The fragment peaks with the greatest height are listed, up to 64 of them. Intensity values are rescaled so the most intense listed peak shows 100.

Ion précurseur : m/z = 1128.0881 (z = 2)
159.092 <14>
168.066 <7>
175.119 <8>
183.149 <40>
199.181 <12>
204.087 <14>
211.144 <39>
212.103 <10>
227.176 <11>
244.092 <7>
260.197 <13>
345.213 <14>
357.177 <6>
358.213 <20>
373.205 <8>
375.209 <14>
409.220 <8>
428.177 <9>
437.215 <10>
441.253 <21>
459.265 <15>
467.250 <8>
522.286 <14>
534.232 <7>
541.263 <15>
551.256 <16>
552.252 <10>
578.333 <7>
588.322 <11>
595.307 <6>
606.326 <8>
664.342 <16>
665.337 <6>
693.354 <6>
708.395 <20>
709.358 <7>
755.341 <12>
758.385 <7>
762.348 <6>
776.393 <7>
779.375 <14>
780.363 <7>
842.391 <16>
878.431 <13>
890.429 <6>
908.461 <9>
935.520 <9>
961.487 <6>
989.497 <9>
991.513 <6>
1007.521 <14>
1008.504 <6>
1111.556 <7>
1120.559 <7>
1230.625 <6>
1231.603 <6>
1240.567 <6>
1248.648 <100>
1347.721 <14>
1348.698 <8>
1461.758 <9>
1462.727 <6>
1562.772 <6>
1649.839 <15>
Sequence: PIFTFSTNVPSENISVDFLK - firm
PTMs: none; Theoretical neutral mass: 2254.1522 Da; Cleavages seen: 11 of 19; Observed mass: 2254.162 Da; Order not fixed by the main ion series: P1-I2, P10-E12, N13-I14, S15-F18, L19-K20
Fragment annotation:
  183.15 a2
  211.14 b2
  244.09 int. EN
  260.20 y2
  357.18 int. ENI
  358.21 b3
  428.18 int. PSEN
  441.25 b4-H2O
  459.27 b4
  541.26 int. PSENI
  578.33 a5
  588.32 b5-H2O
  606.33 b5
  693.35 b6
  708.40 y6
  776.39 b7-H2O
  908.46 b8
  935.52 y8
  1007.52 b9
  1230.63 y11-H2O
  1248.65 y11
  1347.72 y12
  1461.76 y13
  1649.84 y15

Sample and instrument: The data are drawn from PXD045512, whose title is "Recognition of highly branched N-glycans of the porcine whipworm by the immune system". The biological material was derived from Trichuris suis. The protease here was trypsin. MS/MS acquired on Q Exactive.